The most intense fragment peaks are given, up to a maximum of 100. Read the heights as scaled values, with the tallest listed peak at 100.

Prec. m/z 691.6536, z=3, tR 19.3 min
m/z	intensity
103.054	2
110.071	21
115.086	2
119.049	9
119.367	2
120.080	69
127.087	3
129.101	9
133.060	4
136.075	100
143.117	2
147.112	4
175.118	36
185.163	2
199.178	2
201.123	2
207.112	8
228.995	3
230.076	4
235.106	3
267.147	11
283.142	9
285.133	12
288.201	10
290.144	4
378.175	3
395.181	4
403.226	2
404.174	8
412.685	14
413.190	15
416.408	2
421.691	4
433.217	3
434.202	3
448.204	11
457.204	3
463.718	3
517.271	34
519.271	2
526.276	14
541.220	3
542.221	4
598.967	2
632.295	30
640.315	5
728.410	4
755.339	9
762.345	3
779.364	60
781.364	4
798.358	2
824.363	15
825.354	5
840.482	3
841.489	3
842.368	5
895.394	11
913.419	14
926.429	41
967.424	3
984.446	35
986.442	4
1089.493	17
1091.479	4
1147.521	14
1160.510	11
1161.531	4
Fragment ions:
m/z 110.071: immonium H
m/z 120.080: immonium F
m/z 136.075: immonium Y
m/z 175.118: y1
m/z 207.112: internal-AY-CO
m/z 230.076: internal-ND
m/z 235.106: internal-AY
m/z 285.133: b2
m/z 290.144: y2
m/z 378.175: b6++
m/z 395.181: b3-H2O
m/z 403.226: y3
m/z 412.685: b7-H2O++
m/z 413.190: b3
m/z 421.691: b7++
m/z 448.204: b8-H2O++
m/z 457.204: b8++
m/z 463.718: y7++
m/z 517.271: y4
m/z 526.276: b4
m/z 632.295: y5
m/z 640.315: b5
m/z 755.339: b6
m/z 762.345: y6-NH3
m/z 779.364: y6
m/z 824.363: b7-H2O
m/z 825.354: b7-NH3
m/z 842.368: b7
m/z 895.394: b8-H2O
m/z 913.419: b8
m/z 926.429: y7
m/z 967.424: b9-NH3
m/z 984.446: b9
m/z 1089.493: y8
m/z 1147.521: b10
Top candidate: HFQLNDSAAYFFDNIDR
Certainty: 99%
Formula: C94H129N25O29 | Species: Dictyostelium discoideum | Neutral mass: 2071.939 Da

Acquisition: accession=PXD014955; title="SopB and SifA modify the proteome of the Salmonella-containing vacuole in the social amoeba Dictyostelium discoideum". The study covers Dictyostelium discoideum and Salmonella enterica subsp. enterica serovar Typhimurium str. 14028S. Recorded for this sample: fraction: gel slice 7. Digest: trypsin. Acquisition: HCD on Q Exactive.